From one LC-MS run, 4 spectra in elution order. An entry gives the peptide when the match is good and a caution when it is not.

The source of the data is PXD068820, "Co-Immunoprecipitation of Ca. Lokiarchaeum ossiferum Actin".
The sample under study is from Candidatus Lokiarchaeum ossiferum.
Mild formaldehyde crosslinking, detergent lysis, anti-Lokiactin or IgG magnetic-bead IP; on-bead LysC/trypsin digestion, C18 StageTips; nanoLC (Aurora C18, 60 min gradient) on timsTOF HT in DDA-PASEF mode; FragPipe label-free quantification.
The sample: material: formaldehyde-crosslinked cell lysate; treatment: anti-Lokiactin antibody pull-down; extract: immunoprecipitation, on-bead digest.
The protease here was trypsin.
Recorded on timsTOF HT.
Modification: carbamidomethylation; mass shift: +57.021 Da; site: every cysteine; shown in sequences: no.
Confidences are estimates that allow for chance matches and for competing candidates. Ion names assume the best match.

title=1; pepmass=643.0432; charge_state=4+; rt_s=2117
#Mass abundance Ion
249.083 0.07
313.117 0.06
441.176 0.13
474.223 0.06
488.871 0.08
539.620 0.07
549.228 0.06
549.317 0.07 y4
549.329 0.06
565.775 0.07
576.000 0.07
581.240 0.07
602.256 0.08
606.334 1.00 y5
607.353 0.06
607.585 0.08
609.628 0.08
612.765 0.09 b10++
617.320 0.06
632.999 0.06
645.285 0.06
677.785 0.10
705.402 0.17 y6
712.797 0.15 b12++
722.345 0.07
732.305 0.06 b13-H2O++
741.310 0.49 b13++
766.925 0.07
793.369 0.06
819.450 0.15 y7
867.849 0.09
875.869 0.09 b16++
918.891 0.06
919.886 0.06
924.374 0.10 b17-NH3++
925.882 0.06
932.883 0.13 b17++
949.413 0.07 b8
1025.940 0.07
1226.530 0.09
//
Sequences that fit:
1. SIEMHHE(+14.02)AM(+15.99)QEAGPGDNVGFNIR - less likely, 20%
2. SIE(+14.02)MHHEAM(+15.99)QEAGPGDNVGFNIR - less likely, 15%
3. other - more likely than not, 65%
Localization is not certain.

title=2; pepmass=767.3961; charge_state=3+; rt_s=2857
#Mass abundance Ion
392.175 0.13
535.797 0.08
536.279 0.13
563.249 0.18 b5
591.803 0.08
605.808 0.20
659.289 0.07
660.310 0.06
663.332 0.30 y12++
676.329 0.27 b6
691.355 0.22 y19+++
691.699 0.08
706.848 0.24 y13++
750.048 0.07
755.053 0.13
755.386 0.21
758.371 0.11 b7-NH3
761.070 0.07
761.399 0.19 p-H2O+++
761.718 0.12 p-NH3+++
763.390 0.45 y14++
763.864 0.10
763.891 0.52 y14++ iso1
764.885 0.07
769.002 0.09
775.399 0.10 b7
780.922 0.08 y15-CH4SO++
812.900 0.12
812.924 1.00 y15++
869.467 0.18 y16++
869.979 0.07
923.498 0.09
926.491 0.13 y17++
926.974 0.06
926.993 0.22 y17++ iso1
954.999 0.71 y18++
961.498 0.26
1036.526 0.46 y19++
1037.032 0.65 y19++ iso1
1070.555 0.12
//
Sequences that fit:
1. DLYGNIVLSGGSTM(+15.99)YPGLK(+14.02)ER - less likely, 15%
2. DLYGNIVLSGGSTMYP(+15.99)GLK(+14.02)ER - less likely, 10%
3. DLYGNIVLSGGSTM(+15.99)YPGLKE(+14.02)R - less likely, 10%
4. other - more likely than not, 65%
Localization is not certain.

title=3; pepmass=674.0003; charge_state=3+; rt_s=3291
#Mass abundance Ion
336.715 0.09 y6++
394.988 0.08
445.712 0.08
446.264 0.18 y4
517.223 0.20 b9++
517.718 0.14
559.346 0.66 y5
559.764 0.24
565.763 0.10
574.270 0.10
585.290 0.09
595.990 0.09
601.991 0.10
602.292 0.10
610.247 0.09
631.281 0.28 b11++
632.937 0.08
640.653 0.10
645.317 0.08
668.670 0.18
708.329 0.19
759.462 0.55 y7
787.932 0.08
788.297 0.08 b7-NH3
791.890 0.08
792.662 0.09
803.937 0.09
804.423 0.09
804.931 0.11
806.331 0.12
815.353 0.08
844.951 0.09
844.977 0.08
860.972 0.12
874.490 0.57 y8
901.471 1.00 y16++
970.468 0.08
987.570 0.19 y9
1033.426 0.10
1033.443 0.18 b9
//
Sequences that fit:
1. SMDNSRNLDLDSIIAEVK - highly likely, 90%
Theoretical neutral mass: 2018.9943 Da; Taxon: Homo sapiens; Residues the ladder does not order: S1-M2, D3-D9, A15-K18

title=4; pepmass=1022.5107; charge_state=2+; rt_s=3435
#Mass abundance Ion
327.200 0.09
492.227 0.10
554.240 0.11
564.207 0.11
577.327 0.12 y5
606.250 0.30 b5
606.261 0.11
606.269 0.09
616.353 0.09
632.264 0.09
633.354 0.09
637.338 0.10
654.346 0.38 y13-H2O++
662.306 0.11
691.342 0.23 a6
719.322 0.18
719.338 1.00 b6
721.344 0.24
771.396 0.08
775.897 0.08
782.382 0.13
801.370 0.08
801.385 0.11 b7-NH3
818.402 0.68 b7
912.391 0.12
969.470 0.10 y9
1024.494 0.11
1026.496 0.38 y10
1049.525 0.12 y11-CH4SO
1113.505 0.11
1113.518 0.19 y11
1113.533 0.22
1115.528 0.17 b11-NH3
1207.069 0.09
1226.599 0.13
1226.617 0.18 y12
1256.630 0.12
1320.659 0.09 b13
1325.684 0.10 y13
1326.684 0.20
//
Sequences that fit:
1. (+43.01)-DLYGNIVLSGGSTM(+15.99)YPGLK - less likely, 35%
2. other - more likely than not, 65%